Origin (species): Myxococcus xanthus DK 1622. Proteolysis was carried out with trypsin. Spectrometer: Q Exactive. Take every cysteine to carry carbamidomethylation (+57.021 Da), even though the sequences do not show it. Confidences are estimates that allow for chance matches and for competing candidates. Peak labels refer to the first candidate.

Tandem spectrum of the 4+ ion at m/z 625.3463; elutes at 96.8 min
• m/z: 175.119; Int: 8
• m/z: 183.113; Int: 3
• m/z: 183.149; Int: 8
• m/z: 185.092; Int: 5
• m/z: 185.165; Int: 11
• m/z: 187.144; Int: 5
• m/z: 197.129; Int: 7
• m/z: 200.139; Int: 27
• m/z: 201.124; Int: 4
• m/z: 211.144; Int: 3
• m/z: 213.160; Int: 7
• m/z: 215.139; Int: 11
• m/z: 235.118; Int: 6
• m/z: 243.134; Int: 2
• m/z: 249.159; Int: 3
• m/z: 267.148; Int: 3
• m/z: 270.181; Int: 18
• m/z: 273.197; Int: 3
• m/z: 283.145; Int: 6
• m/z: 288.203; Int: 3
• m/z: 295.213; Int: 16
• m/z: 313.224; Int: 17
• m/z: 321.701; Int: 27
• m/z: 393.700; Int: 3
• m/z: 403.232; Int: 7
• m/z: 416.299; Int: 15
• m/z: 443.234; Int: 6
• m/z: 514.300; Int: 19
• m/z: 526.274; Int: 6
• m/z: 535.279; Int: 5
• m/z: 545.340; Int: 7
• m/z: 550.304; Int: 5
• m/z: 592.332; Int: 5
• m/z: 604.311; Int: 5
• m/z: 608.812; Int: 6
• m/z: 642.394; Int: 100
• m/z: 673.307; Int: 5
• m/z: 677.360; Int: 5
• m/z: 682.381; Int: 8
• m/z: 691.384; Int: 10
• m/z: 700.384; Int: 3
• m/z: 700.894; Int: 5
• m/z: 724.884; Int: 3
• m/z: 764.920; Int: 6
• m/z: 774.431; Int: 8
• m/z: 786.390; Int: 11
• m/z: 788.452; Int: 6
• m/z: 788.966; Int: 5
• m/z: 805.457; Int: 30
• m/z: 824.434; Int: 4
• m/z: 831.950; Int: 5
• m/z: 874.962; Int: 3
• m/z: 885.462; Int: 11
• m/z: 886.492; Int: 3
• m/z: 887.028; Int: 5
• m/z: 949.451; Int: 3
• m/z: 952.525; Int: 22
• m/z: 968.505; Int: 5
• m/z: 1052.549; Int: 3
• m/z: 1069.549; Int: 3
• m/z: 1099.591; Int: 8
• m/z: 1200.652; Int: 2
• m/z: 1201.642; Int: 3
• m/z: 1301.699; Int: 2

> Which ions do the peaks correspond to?
ion	m/z
y3+	416.299
y4+	545.340
y5+	642.394
y5++	321.701
y6+	805.457
y6++	403.232
y7+	952.525
y8+	1099.591
y8++	550.304
y9+	1200.652
y10+	1301.699
b2+	200.139
b3+	313.224
b2-NH3+	183.113
b3-H2O+	295.213
b4-NH3++	197.129
b9-NH3+	968.505
b13-H2O++	691.384
b14-H2O++	764.920
LP-CO internal	183.149
LV-CO internal	185.165
VT internal	201.124
LP internal	211.144
LV internal	213.160
EL-CO internal	215.139
EL internal	243.134
PGAFHY internal	673.307

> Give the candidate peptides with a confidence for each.
AKLPGAFHYLVTTFFYPELRK, 99%

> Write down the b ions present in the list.
b2 and b3.